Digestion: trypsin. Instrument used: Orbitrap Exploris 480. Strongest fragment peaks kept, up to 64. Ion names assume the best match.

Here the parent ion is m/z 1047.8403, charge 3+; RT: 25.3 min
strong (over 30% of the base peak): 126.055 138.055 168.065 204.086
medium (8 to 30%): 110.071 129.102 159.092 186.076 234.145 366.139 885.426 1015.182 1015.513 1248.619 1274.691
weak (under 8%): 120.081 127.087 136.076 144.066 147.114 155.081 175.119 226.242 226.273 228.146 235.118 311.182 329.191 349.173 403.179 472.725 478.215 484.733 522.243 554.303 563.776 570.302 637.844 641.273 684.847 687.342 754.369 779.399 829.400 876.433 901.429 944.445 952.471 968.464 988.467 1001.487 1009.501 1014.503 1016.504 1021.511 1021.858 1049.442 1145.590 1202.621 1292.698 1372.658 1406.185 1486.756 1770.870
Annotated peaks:
147.11	y1
234.15	y2
349.17	y3
478.22	y4
641.27	y5
754.37	y6
901.43	y7
1014.50	y8
1248.62	y10
779.40	y13++
885.43	y15++
228.15	b2
522.24	b4
829.40	b7
944.45	b8
472.73	b8++
1372.66	b12
129.10	y1-H2O
876.43	y15-H2O++
311.18	b3-H3PO4
563.78	b10-H2O++
1274.69	b12-H3PO4
637.84	b12-H3PO4++
1486.76	b14-H3PO4
1015.51	b19-H3PO4++
1145.59	b21-H3PO4++
1015.18	parent-H3PO4+++
366.14	internal AT(+79.97)L
110.07	imm. H
120.08	imm. F
136.08	imm. Y
Potential peptides:
#1 RAT(+79.97)LHAVDVTLDPDTAHPHLFLYEDSK [probable, 85%]
Formula: C137H210N37O46P
Bonds covered: 15 of 26
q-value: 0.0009
Precursor neutral mass: 3140.499 Da
Residues whose order the peaks leave open: R1-A2, T3-L4, H5-V7, V9-D12, P13-D14, T15-H17, P18-H19